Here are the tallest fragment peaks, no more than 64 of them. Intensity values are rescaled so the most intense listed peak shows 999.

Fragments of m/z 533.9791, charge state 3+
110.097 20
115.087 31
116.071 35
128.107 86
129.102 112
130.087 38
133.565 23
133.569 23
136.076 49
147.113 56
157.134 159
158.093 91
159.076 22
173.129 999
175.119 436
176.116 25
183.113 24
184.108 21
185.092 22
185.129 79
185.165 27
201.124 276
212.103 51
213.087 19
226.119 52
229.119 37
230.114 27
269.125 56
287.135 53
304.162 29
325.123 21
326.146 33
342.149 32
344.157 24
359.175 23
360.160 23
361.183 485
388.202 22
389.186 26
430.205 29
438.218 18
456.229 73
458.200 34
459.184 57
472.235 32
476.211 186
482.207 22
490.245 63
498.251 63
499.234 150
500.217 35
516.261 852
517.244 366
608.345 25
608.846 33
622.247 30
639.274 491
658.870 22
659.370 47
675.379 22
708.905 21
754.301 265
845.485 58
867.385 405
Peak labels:
147.113: y1
675.379: y6
845.485: y8
608.345: y12²⁺
658.870: y13²⁺
185.129: b2
129.102: y1-H2O
130.087: y1-NH3
157.134: a2
608.846: y12²⁺ M+1
Peptide candidates:
1. ALVTGAGK[Carbamidomethyl]GIGRDTVK, probability 35%
Precursor neutral mass: 1598.915 Da

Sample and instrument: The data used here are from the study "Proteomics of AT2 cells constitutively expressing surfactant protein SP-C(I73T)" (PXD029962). The biological source of the sample is Mus musculus. Proteomic comparison of isolated lung alveolar type 2 cells from postnatal day 21 mice. Mice carry the surfactant protein C I73T knock-in mutation, with or without AT2-specific Emc3 deletion, and are compared with controls. The aim is to see how Emc3 loss changes the proteome altered by the mutation. The sample: strain: C57BL/6J; material: isolated lung alveolar type 2 cells; genotype: wild type (WT/CreERT). Digest: trypsin. Which instrument and fragmentation? Q Exactive HF and HCD.